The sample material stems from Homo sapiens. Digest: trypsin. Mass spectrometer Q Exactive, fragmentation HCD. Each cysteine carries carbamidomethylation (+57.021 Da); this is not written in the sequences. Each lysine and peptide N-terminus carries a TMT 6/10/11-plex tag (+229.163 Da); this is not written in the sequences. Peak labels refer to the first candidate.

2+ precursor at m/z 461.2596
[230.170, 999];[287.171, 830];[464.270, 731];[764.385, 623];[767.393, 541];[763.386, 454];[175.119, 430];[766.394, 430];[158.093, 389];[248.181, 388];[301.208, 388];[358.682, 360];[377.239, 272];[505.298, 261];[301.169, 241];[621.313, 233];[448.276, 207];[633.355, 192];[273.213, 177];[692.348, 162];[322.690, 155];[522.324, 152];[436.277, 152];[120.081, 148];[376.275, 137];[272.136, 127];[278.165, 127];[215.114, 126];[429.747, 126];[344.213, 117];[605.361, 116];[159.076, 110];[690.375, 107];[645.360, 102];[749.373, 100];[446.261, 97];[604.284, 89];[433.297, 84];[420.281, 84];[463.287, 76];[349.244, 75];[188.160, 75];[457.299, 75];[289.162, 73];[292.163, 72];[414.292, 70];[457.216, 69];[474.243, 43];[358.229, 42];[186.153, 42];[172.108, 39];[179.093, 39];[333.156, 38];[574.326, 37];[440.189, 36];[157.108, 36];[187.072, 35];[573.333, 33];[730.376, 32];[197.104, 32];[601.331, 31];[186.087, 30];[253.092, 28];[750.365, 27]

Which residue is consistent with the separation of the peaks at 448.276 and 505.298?
The match is glycine (G): gap 57.022, residue mass 57.021.

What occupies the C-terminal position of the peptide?
Arginine, R.

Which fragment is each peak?
175.119: y1 +R; 289.162: y3 +GG; 474.243: y5 +GQ; 621.313: y6 +F; 301.208: b1 +A; 448.276: b2 +F; 505.298: b3 +G; 633.355: b4 +Q; 690.375: b5 +G; 157.108: y1-H2O; 158.093: y1-NH3; 215.114: y2-NH3; 272.136: y3-NH3; 457.216: y5-NH3; 604.284: y6-NH3; 730.376: b6-NH3; 273.213: a1; 420.281: a2; 605.361: a4; 333.156: internal FGQ; 120.081: immonium F; 230.170: intact tag

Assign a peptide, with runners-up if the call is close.
1. AFGQGGR - 0.99

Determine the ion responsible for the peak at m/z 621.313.
Assignment for m/z 621.313: y6, i.e. the last 6 residues (FGQGGR), charge 1+.

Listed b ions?
b1, b2, b3, b4 and b5.

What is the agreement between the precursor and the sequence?
Theoretical m/z 461.2588; mass error +1.7 ppm.